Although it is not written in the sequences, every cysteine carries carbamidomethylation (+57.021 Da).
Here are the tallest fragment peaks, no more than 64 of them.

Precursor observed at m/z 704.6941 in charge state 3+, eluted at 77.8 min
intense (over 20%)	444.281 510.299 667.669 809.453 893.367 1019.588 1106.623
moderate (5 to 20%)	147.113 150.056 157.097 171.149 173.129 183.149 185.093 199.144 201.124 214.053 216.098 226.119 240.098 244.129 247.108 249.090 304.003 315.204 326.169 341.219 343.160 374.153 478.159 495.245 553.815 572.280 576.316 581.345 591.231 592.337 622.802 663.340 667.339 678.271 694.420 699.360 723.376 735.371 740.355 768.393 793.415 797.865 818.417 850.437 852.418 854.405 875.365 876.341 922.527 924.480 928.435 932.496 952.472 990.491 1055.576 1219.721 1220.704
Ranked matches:
1. TM(ox)NDLSSQLSPLDLHPSLK: 99%
Calculated monoisotopic mass: 2111.0569 Da
Cleavages seen: 12 of 18
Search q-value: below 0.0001
Protein match: Utrophin (UTRN, A0AAA9TJR2)
Organism: Bos taurus
Observed mass: 2111.060 Da
Peaks accounted for:
ion	m/z
y(1)	147.11
y(4)	444.28
y(5)	581.35
y(6)	694.42
y(7)	809.45
y(8)	922.53
y(9)	1019.59
y(9) 2+	510.30
y(10)	1106.62
y(10) 2+	553.82
y(11)	1219.72
y(17) 2+	932.50
b(2)	249.09
b(4)	478.16
b(6)	678.27
b(8)	893.37
b(2)-CH4SO	185.09
b(8)-H2O	875.37
b(8)-NH3	876.34
internal LS-CO	173.13
internal LS	201.12
internal SQ	216.10
internal PLD	326.17
internal NDL	343.16
internal PLDLH	576.32

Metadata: The biological source of the sample is Bos taurus. Conditions of this sample: material: testes parenchyma. Digestion enzyme: trypsin. Acquired on Q Exactive with HCD.